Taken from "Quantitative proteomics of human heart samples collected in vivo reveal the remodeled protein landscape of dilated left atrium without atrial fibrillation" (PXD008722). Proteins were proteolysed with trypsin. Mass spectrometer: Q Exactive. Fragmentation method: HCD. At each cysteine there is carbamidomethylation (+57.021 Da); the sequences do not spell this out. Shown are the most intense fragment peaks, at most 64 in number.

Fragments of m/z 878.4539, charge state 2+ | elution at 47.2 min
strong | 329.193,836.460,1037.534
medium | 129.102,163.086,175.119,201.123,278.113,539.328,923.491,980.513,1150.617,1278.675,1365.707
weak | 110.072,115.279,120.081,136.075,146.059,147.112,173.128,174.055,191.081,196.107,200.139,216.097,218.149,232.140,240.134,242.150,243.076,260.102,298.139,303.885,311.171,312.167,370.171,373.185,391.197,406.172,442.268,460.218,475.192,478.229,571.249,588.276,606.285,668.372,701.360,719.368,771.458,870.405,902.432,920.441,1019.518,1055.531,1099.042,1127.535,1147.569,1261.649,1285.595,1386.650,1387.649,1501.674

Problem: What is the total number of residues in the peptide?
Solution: Residue count: 17.

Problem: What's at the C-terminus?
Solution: R, arginine.

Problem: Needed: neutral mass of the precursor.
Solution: Neutral mass = 2 × (m/z − 1.00728) = 1754.893 Da.

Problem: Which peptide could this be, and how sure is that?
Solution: {"LSW(+3.99)SQLGGSPAEPIPGR": "fairly confident, 90%"}

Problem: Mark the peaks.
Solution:
| m/z | ion |
|---|---|
| 173.128 | a2 |
| 175.119 | y1 |
| 201.123 | b2 |
| 216.097 | SQ internal |
| 232.140 | y2 |
| 242.150 | QL internal |
| 260.102 | SW(+3.99)-18 internal |
| 278.113 | SW(+3.99) internal |
| 298.139 | PAE internal |
| 312.167 | y3-17 |
| 329.193 | y3 |
| 373.185 | b3-18 |
| 391.197 | b3 |
| 406.172 | W(+3.99)SQ internal |
| 460.218 | b4-18 |
| 478.229 | b4 |
| 539.328 | y5 |
| 588.276 | b5-18 |
| 606.285 | b5 |
| 668.372 | y6 |
| 701.360 | b6-18 |
| 719.368 | b6 |
| 836.460 | y8 |
| 902.432 | b9-18 |
| 920.441 | b9 |
| 923.491 | y9 |
| 980.513 | y10 |
| 1019.518 | y11-18 |
| 1037.534 | y11 |
| 1150.617 | y12 |
| 1261.649 | y13-17 |
| 1278.675 | y13 |
| 1365.707 | y14 |

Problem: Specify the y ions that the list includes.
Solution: y1, y2, y3, y5, y6, y8, y9, y10, y11, y12, y13 and y14.

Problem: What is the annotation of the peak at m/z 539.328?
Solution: Ion: y5. m/z: 539.328. Corresponds to the last 5 residues (PIPGR), charge 1+.

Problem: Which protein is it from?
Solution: Basal cell adhesion molecule (BCAM, P50895), residues 483 to 499.

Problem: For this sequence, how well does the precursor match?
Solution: Calc. m/z 878.4549, error -1.1 ppm.